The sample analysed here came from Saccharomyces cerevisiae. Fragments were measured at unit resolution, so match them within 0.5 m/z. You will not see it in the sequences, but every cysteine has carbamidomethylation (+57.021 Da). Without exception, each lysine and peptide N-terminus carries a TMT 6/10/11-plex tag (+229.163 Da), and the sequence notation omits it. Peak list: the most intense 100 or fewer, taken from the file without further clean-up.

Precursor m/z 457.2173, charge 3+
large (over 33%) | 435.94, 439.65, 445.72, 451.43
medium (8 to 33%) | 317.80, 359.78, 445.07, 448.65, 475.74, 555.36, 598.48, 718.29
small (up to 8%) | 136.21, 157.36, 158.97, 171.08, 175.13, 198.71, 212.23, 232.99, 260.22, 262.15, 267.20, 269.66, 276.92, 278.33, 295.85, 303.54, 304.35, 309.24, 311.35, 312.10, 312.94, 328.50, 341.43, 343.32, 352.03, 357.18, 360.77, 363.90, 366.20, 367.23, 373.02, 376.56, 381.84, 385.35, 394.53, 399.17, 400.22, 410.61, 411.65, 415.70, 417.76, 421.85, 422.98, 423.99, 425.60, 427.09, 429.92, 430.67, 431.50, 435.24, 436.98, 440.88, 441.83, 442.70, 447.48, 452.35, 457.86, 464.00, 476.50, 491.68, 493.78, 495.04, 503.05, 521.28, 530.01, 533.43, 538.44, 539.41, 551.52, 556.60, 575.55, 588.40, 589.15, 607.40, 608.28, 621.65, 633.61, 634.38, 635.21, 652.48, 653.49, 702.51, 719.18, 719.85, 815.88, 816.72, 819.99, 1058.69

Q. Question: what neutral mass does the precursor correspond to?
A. 1368.630 Da, the result of (m/z minus 1.00728) times 3.

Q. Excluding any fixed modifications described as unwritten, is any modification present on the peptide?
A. The answer is yes: oxidation on M2.

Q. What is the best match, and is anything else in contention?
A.
1) SM(ox)STYNEHR, probability 0.99

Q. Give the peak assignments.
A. 175.13 is y1; 312.10 is y2; 555.36 is y4; 278.33 is y4^2; 718.29 is y5; 359.78 is y5^2; 652.48 is b4; 598.48 is b8^2; 317.80 is b4-H2O^2; 445.07 is y7-H2O^2 or y7-NH3^2; 451.43 is p-H2O^3; 653.49 is b4 iso1; 719.18 is y5 iso1

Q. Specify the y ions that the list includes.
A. y1, y2, y4 and y5.

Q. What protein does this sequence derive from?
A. Barrierpepsin (BAR1, P12630), residues 106 to 114.

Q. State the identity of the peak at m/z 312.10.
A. At m/z 312.10: y2, corresponding to the last 2 residues (HR), charge 1+.